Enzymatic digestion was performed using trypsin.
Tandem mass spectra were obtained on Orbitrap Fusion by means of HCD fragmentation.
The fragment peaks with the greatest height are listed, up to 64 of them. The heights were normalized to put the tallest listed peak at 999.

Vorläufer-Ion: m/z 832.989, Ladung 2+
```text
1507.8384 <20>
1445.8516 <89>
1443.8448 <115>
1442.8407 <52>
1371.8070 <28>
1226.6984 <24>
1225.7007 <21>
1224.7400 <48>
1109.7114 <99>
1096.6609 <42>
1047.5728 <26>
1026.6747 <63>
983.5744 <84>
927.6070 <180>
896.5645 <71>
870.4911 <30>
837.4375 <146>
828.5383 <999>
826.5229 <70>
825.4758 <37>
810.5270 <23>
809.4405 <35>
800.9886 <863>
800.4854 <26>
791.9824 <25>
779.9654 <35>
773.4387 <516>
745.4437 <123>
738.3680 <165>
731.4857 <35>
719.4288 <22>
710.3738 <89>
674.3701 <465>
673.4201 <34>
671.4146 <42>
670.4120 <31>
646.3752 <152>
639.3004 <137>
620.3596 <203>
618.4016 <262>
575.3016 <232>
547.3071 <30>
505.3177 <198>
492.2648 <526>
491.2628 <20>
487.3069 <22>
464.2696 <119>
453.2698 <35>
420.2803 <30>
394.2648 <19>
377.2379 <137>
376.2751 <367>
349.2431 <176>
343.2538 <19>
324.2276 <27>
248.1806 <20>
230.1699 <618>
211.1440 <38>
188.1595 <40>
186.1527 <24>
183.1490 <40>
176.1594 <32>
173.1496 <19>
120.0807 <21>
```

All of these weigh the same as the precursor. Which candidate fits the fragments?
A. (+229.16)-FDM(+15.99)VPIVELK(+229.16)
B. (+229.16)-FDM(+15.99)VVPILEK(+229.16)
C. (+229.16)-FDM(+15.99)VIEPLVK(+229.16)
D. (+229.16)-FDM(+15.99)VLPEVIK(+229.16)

Best fit: B
Matched b and y ions stand at 9 for A, 13 for B, 7 for C and 7 for D.

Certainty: very high, 99%
Peaks accounted for: 828.5383 [y5+], 800.9886 [precursor-CH4SO++], 230.1699 [whole tag], 492.2648 [b2+], 773.4387 [b5-CH4SO+], 674.3701 [b4-CH4SO+], 376.2751 [y1+], 618.4016 [y3+], 575.3016 [b3-CH4SO+], 505.3177 [y2+], 927.6070 [y6+], 349.2431 [a1+], 738.3680 [b4+], 837.4375 [b5+], 377.2379 [b1+], 639.3004 [b3+], 464.2696 [a2+], 1109.7114 [y8-CH4SO+], 710.3738 [a4+], 983.5744 [b7-CH4SO+], 1026.6747 [y7+], 1224.7400 [y9-CH4SO+], 1096.6609 [b8-CH4SO+], 183.1490 [internal PI-CO], 211.1440 [internal PI], 453.2698 [internal PILE], 731.4857 [y4+], 809.4405 [a5+], 870.4911 [b6-CH4SO+], 324.2276 [internal PIL], 1047.5728 [b7+], 1226.6984 [b9-CH4SO+ iso1], 810.5270 [y5-H2O+], 487.3069 [y2-H2O+], 1225.7007 [b9-CH4SO+], 120.0807 [F immonium]